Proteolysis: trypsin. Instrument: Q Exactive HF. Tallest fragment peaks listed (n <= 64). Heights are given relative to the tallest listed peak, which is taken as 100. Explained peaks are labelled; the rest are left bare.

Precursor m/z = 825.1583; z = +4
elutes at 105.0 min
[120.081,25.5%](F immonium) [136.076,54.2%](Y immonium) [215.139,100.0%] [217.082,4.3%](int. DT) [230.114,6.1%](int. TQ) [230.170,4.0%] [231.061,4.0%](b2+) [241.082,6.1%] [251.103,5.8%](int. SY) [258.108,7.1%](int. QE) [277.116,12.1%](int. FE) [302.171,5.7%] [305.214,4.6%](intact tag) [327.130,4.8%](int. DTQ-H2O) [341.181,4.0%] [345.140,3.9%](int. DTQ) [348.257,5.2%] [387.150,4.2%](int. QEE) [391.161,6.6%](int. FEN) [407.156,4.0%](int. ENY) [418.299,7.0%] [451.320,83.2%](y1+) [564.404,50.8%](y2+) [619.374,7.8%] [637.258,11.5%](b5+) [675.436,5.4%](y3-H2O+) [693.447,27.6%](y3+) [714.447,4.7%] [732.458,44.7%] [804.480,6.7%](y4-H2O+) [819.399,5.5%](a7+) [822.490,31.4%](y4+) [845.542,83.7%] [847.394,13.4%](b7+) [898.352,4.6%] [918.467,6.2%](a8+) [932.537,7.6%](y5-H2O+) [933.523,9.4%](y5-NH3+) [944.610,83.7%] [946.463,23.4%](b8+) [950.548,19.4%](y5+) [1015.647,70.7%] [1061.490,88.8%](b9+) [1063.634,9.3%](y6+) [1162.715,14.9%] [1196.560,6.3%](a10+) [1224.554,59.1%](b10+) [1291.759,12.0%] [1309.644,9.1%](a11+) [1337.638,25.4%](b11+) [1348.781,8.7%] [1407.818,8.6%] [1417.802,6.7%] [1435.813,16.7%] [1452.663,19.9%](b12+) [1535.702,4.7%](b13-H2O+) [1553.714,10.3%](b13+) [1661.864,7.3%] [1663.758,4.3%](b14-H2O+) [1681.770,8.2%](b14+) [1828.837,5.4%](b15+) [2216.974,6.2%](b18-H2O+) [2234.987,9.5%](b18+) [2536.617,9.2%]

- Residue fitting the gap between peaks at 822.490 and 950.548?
  Here the gap is 128.058, a match for glutamine (Q) with its residue mass of 128.059.

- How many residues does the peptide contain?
  Length: 24 residues.

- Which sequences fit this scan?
  DDSYRPIVDYIDTQFENYLQEELK[TMTpro]
Confidence: 99%

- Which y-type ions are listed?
  y1, y2, y3, y4, y5 and y6.